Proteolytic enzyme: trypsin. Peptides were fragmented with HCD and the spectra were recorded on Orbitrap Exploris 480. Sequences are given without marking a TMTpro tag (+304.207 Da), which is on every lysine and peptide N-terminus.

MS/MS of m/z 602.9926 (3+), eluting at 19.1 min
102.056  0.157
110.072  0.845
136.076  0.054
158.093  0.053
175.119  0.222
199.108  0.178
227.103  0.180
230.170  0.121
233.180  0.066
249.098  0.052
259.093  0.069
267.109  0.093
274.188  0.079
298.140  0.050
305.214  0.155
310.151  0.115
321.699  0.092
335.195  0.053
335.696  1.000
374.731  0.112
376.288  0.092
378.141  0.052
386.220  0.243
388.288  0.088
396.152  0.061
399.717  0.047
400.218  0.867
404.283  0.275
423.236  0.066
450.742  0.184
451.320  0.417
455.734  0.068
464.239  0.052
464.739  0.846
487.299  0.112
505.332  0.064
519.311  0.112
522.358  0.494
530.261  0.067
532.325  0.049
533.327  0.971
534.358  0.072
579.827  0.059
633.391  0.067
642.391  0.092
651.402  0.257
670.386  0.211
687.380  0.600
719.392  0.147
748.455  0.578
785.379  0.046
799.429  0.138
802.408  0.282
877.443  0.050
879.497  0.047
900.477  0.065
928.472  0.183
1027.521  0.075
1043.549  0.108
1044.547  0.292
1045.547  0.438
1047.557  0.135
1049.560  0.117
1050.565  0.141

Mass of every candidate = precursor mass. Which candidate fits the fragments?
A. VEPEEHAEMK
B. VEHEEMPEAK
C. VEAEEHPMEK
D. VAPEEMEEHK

Final answer: B, VEHEEMPEAK.

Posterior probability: 99%
What each peak is:
335.696 b3++
533.327 b2
400.218 b4++
464.739 b5++
110.072 imm. H
748.455 y4
522.358 y2
451.320 y1
404.283 b1
651.402 y3
670.386 b3
928.472 b5
227.103 int PE
199.108 int PE-CO
102.056 imm. E
305.214 intact tag
799.429 b4
374.731 y4++
267.109 int EH
376.288 a1
642.391 a3
259.093 int EE
455.734 b5-H2O++
633.391 y3-H2O
530.261 b6++
900.477 a5
505.332 a2
396.152 int EHE
249.098 int EH-H2O
378.141 int EHE-H2O
298.140 int PEA
879.497 y5